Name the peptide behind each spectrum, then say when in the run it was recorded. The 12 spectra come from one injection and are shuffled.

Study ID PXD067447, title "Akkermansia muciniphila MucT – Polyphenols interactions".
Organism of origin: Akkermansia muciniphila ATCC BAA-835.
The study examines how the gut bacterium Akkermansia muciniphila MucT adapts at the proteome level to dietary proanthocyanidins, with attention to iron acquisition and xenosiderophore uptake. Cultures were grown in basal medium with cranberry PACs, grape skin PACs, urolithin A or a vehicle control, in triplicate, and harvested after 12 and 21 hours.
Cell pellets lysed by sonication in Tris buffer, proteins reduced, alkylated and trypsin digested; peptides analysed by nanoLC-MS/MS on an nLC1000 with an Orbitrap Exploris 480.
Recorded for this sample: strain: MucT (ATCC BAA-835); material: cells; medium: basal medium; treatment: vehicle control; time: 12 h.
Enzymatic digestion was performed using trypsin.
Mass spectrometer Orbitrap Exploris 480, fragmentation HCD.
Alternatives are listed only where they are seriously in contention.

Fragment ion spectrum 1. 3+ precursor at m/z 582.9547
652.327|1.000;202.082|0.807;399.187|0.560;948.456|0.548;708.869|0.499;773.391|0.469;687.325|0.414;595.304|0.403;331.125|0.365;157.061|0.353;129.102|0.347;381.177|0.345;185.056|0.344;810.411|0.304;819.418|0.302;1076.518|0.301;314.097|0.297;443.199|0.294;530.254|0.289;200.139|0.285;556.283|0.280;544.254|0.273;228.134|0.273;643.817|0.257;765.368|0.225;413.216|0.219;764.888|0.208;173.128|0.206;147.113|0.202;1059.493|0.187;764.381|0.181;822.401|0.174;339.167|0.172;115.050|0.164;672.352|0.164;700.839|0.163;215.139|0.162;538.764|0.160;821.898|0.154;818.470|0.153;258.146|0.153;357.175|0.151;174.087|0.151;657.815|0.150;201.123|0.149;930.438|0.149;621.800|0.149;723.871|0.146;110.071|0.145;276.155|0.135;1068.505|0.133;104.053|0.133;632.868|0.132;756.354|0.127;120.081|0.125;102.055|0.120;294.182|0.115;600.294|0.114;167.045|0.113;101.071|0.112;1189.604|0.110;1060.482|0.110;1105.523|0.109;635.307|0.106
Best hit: SNEINLQEFKMHEK (very strong)
Marked peaks:
101.071	Q immonium
102.055	E immonium
104.053	M immonium
110.071	H immonium
120.081	F immonium
129.102	y1-H2O
147.113	y1
174.087	a2
185.056	b2-NH3
200.139	IN-CO internal
202.082	b2
228.134	IN internal
258.146	y2-H2O
276.155	y2
314.097	b3-NH3
331.125	b3
339.167	NEI-H2O internal
357.175	NEI internal
413.216	y3
530.254	y8-NH3²⁺
538.764	y8²⁺
544.254	y4
595.304	y9²⁺
643.817	y10-NH3²⁺
652.327	y10²⁺
672.352	y5
708.869	y11²⁺
764.381	y12-H2O²⁺
764.888	y12-H2O²⁺ iso1
773.391	y12²⁺
819.418	y6
821.898	y13-NH3²⁺
822.401	y13-NH3²⁺ iso1
948.456	y7
1059.493	y8-NH3
1076.518	y8
1189.604	y9
Retention time: 23.2 min

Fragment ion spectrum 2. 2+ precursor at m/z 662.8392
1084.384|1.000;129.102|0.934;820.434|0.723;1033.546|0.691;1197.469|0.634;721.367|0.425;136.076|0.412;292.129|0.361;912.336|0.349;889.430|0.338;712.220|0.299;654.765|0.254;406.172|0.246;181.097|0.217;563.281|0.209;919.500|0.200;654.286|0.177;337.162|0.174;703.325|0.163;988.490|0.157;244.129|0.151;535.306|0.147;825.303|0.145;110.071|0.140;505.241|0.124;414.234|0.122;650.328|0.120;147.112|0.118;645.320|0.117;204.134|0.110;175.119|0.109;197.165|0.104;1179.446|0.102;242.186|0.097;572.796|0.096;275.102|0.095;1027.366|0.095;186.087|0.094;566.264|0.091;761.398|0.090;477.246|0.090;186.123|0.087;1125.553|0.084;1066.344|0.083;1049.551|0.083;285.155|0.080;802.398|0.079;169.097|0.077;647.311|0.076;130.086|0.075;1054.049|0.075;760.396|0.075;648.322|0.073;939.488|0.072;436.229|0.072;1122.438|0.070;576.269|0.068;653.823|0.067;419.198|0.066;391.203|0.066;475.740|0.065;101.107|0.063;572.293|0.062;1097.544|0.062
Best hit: YQNVVADTKMR (very strong)
Marked peaks:
101.107	K immonium
136.076	Y immonium
175.119	y1
275.102	b2-NH3
292.129	b2
406.172	b3
477.246	a4
505.241	b4
535.306	y4
572.796	y10-NH3²⁺
650.328	y5
721.367	y6
820.434	y7
919.500	y8
1033.546	y9
Retention time: 14.4 min

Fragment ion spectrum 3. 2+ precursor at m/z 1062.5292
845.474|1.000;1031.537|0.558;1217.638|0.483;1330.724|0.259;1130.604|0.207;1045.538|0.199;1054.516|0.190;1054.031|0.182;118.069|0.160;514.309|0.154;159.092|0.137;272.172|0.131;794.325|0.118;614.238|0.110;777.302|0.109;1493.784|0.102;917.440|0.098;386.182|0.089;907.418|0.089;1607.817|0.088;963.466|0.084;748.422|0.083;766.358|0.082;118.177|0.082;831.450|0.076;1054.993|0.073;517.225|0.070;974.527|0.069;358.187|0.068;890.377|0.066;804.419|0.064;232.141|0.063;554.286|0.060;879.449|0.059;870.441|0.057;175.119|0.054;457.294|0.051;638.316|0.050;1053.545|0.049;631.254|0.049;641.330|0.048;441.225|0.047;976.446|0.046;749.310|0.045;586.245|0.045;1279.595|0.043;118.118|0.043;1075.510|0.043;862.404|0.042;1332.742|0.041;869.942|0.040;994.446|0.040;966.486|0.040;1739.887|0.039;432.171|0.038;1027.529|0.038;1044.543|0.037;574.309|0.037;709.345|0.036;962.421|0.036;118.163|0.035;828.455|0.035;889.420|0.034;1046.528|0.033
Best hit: AGAWMNYLSVGEPPHGGKPR (very strong)
Marked peaks:
159.092	W immonium
175.119	y1
272.172	y2
358.187	a4
386.182	b4
432.171	WMN internal
457.294	y4
514.309	y5
517.225	b5
574.309	PPHGGK internal
614.238	b6-NH3
748.422	y7
777.302	b7-NH3
794.325	b7
804.419	y15²⁺
828.455	y8-NH3
845.474	y8
869.942	y16²⁺
870.441	y16²⁺ iso1
890.377	b8-NH3
907.418	b8
974.527	y9
994.446	b9
1031.537	y10
1075.510	b10-H2O
1130.604	y11
1217.638	y12
1330.724	y13
1493.784	y14
1607.817	y15
Retention time: 29.6 min

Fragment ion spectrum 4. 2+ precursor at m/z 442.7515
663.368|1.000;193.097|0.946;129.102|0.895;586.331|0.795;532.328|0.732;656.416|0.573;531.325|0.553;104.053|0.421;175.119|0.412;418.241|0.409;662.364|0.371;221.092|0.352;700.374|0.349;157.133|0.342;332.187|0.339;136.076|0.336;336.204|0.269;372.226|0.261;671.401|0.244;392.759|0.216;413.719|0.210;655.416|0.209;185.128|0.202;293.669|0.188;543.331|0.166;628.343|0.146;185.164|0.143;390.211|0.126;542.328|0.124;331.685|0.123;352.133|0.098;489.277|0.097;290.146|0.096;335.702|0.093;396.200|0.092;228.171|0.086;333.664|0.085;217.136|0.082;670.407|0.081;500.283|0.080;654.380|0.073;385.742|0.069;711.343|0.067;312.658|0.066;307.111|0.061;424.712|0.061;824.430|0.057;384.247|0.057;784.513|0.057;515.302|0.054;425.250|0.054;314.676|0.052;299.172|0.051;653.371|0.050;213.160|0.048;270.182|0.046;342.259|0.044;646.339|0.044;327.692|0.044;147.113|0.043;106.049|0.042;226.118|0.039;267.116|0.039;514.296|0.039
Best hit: ALNPVSQR (very strong)
Marked peaks:
157.133	a2
175.119	y1
185.128	b2
293.669	y5²⁺
299.172	b3
390.211	y3
489.277	y4
586.331	y5
700.374	y6
Retention time: 11.1 min

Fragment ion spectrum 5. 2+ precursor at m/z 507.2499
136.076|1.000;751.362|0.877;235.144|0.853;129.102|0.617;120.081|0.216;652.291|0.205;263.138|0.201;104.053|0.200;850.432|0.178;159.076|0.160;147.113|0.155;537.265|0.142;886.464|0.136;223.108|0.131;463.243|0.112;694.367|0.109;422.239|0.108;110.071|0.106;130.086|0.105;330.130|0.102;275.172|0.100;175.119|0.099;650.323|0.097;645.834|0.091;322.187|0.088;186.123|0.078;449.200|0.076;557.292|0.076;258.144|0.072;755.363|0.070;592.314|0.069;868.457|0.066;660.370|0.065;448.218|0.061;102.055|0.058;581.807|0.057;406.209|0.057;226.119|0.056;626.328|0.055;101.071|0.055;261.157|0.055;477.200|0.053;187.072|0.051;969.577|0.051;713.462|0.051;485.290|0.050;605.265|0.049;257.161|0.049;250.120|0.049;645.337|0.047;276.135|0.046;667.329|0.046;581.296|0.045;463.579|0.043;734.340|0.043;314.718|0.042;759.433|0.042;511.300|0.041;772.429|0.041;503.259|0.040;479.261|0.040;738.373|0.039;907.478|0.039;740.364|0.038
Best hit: YVVDDFQK (very strong)
Marked peaks:
101.071	Q immonium
120.081	F immonium
129.102	y1-H2O
130.086	y1-NH3
136.076	Y immonium
147.113	y1
235.144	a2
257.161	y2-H2O
258.144	y2-NH3
263.138	b2
275.172	y2
276.135	FQ internal
330.130	VDD internal
422.239	y3
477.200	VDDF internal
537.265	y4
652.291	y5
734.340	y6-NH3
751.362	y6
850.432	y7
Retention time: 20.8 min

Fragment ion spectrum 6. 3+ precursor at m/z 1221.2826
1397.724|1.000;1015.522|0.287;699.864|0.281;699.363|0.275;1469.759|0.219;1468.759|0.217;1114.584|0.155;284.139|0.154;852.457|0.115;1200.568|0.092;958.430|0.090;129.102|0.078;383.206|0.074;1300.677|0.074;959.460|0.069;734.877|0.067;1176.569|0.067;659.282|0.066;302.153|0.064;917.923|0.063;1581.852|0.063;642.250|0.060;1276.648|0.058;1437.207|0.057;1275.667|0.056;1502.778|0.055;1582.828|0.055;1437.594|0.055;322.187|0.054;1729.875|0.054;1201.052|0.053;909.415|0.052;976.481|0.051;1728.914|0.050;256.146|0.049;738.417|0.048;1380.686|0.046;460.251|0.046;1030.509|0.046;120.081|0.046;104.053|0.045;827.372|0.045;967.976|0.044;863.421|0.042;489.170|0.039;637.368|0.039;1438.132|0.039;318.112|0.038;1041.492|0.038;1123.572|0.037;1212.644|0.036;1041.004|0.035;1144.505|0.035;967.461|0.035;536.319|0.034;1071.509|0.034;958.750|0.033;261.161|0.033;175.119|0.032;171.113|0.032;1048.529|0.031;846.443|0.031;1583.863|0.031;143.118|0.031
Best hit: GIMADGNPAMLKGFTSNEVFLAPWVYNTTTIFR (very strong)
Marked peaks:
104.053	M immonium
120.081	F immonium
143.118	a2
171.113	b2
175.119	y1
261.161	FL internal
284.139	b3-H2O
302.153	b3
318.112	MAD internal
322.187	y2
383.206	PWV internal
536.319	y4
637.368	y5
642.250	b7-NH3
659.282	b7
699.363	y11²⁺
699.864	y11²⁺ iso1
734.877	y12²⁺
738.417	y6
827.372	b9
852.457	y7
909.415	b18-NH3²⁺
917.923	b18²⁺
967.461	b19²⁺
1015.522	y8
1041.004	b20²⁺
1114.584	y9
1300.677	y10
1380.686	y11-NH3
1397.724	y11
1468.759	y12
1469.759	y12 iso1
1581.852	y13
1728.914	y14
Retention time: 55.0 min

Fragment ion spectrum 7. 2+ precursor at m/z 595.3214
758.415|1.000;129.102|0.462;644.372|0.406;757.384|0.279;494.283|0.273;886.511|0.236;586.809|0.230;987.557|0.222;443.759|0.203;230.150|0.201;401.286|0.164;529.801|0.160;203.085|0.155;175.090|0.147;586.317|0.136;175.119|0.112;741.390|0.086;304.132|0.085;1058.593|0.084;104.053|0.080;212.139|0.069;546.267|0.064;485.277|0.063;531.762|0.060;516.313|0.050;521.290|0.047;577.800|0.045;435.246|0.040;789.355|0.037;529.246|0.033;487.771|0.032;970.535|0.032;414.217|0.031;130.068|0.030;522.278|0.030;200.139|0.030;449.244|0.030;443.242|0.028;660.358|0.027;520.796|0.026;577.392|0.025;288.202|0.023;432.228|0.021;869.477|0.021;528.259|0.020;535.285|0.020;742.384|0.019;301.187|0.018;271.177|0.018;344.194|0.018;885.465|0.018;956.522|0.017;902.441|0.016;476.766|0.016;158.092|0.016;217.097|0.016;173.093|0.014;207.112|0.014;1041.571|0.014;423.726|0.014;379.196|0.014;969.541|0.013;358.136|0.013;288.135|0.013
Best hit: MATKNGADIIR (very strong)
Marked peaks:
104.053	M immonium
158.092	y1-NH3
173.093	AT internal
175.090	a2
175.119	y1
203.085	b2
212.139	TK-H2O internal
230.150	TK internal
271.177	y2-NH3
288.202	y2
301.187	ATK internal
304.132	b3
344.194	TKN internal
358.136	NGAD internal
401.286	y3
414.217	b4-H2O
432.228	b4
435.246	y8-NH3²⁺
443.759	y8²⁺
485.277	y9-H2O²⁺
494.283	y9²⁺
516.313	y4
520.796	y10-H2O²⁺
521.290	y10-NH3²⁺
528.259	b5-H2O
529.246	b5-NH3
529.801	y10²⁺
546.267	b5
586.317	precursor-H2O²⁺
586.809	precursor-NH3²⁺
644.372	y6
741.390	y7-NH3
758.415	y7
789.355	b8
869.477	y8-NH3
886.511	y8
902.441	b9
969.541	y9-H2O
970.535	y9-NH3
987.557	y9
1041.571	y10-NH3
1058.593	y10
Retention time: 11.5 min

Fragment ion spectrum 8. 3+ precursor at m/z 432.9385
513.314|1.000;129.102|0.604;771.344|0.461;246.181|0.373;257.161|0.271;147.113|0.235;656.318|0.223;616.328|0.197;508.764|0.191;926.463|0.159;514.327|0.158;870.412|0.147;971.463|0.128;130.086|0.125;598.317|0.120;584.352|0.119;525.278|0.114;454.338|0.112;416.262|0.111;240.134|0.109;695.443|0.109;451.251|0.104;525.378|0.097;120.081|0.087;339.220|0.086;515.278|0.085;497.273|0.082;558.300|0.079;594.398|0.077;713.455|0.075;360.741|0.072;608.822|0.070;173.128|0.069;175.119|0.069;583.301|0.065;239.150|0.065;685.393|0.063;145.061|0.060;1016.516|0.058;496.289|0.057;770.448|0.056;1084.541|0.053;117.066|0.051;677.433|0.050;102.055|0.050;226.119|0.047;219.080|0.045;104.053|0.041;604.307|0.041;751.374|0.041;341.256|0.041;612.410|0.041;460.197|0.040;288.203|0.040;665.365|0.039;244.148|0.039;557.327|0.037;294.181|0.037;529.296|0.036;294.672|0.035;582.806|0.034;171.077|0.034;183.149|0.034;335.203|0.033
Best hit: KIVIASTAPQIR (very strong)
Marked peaks:
175.119	y1
257.161	y4²⁺
288.203	y2
341.256	b3
416.262	y3
454.338	b4
496.289	y4-NH3
513.314	y4
525.378	b5
584.352	y5
594.398	b6-H2O
612.410	b6
685.393	y6
695.443	b7-H2O
713.455	b7
Likely also present: SGEKITVDMGRPVDVK (4+, m/z 433.48): b2 145.061, y1 147.113, y2 246.181, y5 557.327, b6 616.328, y7 770.448, y9 1016.516
Retention time: 19.1 min

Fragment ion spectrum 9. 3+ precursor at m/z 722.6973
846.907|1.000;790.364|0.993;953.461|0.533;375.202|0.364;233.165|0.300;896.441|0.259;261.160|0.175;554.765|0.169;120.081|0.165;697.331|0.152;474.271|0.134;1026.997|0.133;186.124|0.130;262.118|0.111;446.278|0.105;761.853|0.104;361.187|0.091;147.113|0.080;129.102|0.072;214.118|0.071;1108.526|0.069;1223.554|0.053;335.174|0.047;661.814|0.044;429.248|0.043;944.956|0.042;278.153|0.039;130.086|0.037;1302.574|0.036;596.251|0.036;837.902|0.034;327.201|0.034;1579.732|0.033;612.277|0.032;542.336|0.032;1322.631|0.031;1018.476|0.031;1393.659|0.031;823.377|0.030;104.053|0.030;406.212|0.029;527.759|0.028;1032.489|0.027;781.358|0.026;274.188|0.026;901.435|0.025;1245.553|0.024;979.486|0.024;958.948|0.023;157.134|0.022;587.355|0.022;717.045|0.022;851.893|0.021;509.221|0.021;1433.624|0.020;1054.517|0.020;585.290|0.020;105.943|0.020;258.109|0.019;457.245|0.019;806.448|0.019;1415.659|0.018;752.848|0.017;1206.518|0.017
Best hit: IFNVLGEAVDERGGLSCAGMK (very strong)
Marked peaks:
104.053	M immonium
120.081	F immonium
129.102	y1-H2O
130.086	y1-NH3
147.113	y1
186.124	NV-CO internal
214.118	NV internal
233.165	a2
258.109	GEA internal
261.160	b2
262.118	FN internal
278.153	y2
327.201	NVL internal
335.174	y3
361.187	FNV internal
375.202	b3
406.212	y4
446.278	a4
457.245	b4-NH3
474.271	b4
509.221	y5
554.765	y11²⁺
587.355	b5
596.251	y6
612.277	y12²⁺
661.814	y13²⁺
697.331	y14²⁺
752.848	y15-H2O²⁺
761.853	y15²⁺
781.358	y16-H2O²⁺
790.364	y16²⁺
823.377	y9
837.902	y17-H2O²⁺
846.907	y17²⁺
896.441	y18²⁺
944.956	b19²⁺
953.461	y19²⁺
979.486	y10
1018.476	y20-NH3²⁺
1026.997	y20²⁺
1108.526	y11
1206.518	y12-NH3
1223.554	y12
1322.631	y13
1393.659	y14
1579.732	y16
Retention time: 35.5 min

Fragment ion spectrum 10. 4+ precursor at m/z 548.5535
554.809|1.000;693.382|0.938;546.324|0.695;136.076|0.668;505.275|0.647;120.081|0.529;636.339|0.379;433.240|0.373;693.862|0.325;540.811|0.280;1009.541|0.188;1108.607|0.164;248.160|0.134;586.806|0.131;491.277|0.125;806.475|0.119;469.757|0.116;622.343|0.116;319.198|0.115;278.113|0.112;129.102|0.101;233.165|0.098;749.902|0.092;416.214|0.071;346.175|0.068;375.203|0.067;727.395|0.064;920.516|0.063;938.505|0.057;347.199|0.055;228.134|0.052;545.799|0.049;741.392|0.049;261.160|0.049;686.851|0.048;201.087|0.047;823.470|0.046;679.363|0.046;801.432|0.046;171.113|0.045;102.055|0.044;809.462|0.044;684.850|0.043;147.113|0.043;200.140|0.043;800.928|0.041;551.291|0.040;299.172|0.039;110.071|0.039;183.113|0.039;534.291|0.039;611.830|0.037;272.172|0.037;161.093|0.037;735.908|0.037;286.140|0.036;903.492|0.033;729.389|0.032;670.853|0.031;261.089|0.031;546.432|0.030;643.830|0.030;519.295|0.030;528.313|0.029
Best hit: LGDKRPAAEAVYNLFINATK (very strong)
Marked peaks:
102.055	E immonium
120.081	F immonium
129.102	y1-H2O
136.076	Y immonium
147.113	y1
171.113	b2
200.140	NL-CO internal
201.087	AE internal
228.134	NL internal
233.165	LF-CO internal
248.160	y2
261.160	LF internal
278.113	YN internal
286.140	b3
299.172	INA internal
319.198	y3
347.199	y6²⁺
375.203	NLF internal
416.214	y4-NH3
433.240	y4
469.757	b9²⁺
505.275	b10²⁺
528.313	y5-H2O
545.799	b11-H2O²⁺
546.324	y5
554.809	b11²⁺
636.339	b12²⁺
684.850	b13-NH3²⁺
727.395	y13²⁺
741.392	b14-NH3²⁺
749.902	b14²⁺
806.475	y7
809.462	b8
903.492	y8-NH3
920.516	y8
938.505	b9
1009.541	b10
1108.607	b11
Retention time: 38.9 min

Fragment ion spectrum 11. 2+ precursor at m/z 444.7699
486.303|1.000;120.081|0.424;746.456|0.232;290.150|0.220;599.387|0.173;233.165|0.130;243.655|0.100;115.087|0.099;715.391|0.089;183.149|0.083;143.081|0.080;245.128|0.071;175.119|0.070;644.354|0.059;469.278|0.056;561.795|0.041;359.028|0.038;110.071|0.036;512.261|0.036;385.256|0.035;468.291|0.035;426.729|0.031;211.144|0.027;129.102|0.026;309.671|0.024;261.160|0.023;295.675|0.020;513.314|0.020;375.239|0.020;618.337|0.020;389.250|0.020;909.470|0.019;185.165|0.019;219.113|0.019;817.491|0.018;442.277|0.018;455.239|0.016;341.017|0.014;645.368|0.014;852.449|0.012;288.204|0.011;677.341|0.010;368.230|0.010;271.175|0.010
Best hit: AAFIPTLR (very strong)
Marked peaks:
115.087	a2
120.081	F immonium
143.081	b2
175.119	y1
183.149	IP-CO internal
211.144	IP internal
219.113	AF internal
233.165	FI-CO internal
243.655	y4²⁺
261.160	FI internal
271.175	y2-NH3
288.204	y2
290.150	b3
389.250	y3
468.291	y4-H2O
469.278	y4-NH3
486.303	y4
599.387	y5
746.456	y6
817.491	y7
Retention time: 28.9 min

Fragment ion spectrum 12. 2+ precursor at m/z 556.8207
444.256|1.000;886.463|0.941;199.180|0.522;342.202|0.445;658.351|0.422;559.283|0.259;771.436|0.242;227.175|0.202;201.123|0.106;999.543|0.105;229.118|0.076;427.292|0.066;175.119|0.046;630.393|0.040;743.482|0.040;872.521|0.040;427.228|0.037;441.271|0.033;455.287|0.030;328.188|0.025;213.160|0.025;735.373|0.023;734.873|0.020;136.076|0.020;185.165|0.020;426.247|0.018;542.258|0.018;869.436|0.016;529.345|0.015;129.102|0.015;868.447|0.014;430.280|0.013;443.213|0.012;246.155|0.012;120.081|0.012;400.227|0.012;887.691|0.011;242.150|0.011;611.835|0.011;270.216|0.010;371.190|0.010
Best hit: LLDIVDPTAR (very strong)
Marked peaks:
175.119	y1
185.165	IV-CO internal
199.180	a2
201.123	LD-CO internal
213.160	IV internal
227.175	b2
229.118	LD internal
246.155	y2
328.188	DIV internal
342.202	b3
426.247	y4-H2O
427.228	y4-NH3
427.292	a4
441.271	LDIV internal
443.213	DIVD internal
444.256	y4
455.287	b4
542.258	y5-NH3
559.283	y5
658.351	y6
771.436	y7
868.447	y8-H2O
869.436	y8-NH3
886.463	y8
999.543	y9
Retention time: 29.2 min